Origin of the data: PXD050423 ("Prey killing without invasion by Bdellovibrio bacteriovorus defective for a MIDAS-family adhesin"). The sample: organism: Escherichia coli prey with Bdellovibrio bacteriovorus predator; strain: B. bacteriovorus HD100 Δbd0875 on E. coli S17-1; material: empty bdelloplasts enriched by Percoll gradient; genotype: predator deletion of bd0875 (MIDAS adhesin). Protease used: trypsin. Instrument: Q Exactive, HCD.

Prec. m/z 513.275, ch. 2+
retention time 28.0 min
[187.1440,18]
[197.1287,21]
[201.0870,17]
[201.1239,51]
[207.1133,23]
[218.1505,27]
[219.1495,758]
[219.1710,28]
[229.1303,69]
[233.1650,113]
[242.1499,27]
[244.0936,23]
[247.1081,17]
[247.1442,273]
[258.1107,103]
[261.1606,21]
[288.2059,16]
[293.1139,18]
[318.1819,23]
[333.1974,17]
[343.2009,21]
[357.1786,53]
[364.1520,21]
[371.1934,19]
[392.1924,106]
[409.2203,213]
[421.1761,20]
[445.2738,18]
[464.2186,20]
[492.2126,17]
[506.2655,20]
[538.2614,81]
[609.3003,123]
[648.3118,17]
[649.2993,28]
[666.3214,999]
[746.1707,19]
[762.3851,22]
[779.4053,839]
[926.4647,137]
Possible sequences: {"VFLGAEYAR": "near certain, 99%"}
Cleavage: one end was not made by the enzyme; Residues whose order the peaks leave open: V1-F2, Y7-R9
Interpreted peaks:
201.0870 int(AE)
219.1495 a2
233.1650 int(FL-CO)
242.1499 int(LGA)
247.1442 b2
258.1107 int(GAE)
261.1606 int(FL)
293.1139 int(EY)
318.1819 int(FLG)
364.1520 int(AEY)
371.1934 int(LGAE)
392.1924 y3-NH3
409.2203 y3
538.2614 y4
609.3003 y5
648.3118 y6-H2O
649.2993 y6-NH3
666.3214 y6
762.3851 b7-H2O
779.4053 y7